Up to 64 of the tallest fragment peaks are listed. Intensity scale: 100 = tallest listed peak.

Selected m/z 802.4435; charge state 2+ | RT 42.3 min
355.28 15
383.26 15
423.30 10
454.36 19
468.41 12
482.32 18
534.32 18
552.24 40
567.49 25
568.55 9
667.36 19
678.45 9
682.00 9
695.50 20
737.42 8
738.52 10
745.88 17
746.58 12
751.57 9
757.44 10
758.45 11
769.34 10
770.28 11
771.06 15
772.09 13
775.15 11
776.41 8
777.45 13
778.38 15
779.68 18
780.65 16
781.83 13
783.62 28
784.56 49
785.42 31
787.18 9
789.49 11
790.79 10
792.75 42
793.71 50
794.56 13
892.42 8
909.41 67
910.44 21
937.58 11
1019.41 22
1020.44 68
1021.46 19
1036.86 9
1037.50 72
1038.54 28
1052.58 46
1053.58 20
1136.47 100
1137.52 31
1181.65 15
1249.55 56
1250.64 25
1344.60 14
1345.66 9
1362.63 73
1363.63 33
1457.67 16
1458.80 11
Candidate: IKLLVQNQDEM(diox)LK [highly likely]
Chemical formula: C69H122N18O23S
Share of listed intensity explained: 67%
Cleavages seen: 11 of 12
Precursor neutral mass: 1602.872 Da
Order not shown by the fragments: N7-Q8
Ion assignments:
355.28 15 b(3)+
383.26 15 ?
423.30 10 y(3)+
454.36 19 ?
468.41 12 b(4)+
482.32 18 ?
534.32 18 ?
552.24 40 y(4)+
567.49 25 b(5)+
568.55 9 b(5)+ iso1
667.36 19 y(5)+
678.45 9 b(6)-NH3+
682.00 9 y(11)++
695.50 20 b(6)+
737.42 8 ?
738.52 10 ?
745.88 17 y(12)++
746.58 12 ?
751.57 9 ?
757.44 10 ?
758.45 11 ?
769.34 10 ?
770.28 11 ?
771.06 15 ?
772.09 13 ?
775.15 11 ?
776.41 8 ?
777.45 13 ?
778.38 15 ?
779.68 18 ?
780.65 16 ?
781.83 13 ?
783.62 28 ?
784.56 49 ?
785.42 31 ?
787.18 9 ?
789.49 11 ?
790.79 10 ?
792.75 42 ?
793.71 50 p-H2O++
794.56 13 ?
892.42 8 y(7)-NH3+
909.41 67 y(7)+
910.44 21 y(7)+ iso1
937.58 11 b(8)+
1019.41 22 y(8)-H2O+
1020.44 68 y(8)-NH3+
1021.46 19 y(8)-NH3+ iso1
1036.86 9 ?
1037.50 72 y(8)+
1038.54 28 y(8)+ iso1
1052.58 46 b(9)+
1053.58 20 b(9)+ iso1
1136.47 100 y(9)+
1137.52 31 y(9)+ iso1
1181.65 15 b(10)+
1249.55 56 y(10)+
1250.64 25 y(10)+ iso1
1344.60 14 b(11)+
1345.66 9 ?
1362.63 73 y(11)+
1363.63 33 y(11)+ iso1
1457.67 16 b(12)+
1458.80 11 b(12)+ iso1

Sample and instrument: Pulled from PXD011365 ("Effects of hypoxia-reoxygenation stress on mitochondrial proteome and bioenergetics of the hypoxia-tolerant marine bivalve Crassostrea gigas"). Sampled organism(s): Magallana gigas. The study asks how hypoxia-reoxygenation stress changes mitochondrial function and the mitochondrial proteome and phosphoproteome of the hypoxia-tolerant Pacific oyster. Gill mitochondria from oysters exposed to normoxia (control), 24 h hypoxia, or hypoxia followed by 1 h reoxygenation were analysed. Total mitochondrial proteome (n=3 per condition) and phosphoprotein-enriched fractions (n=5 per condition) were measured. Sample details: material: gill mitochondria. The enzyme used for digestion was trypsin. Acquired with CID fragmentation. Expect fragment mass errors of up to 0.5 m/z.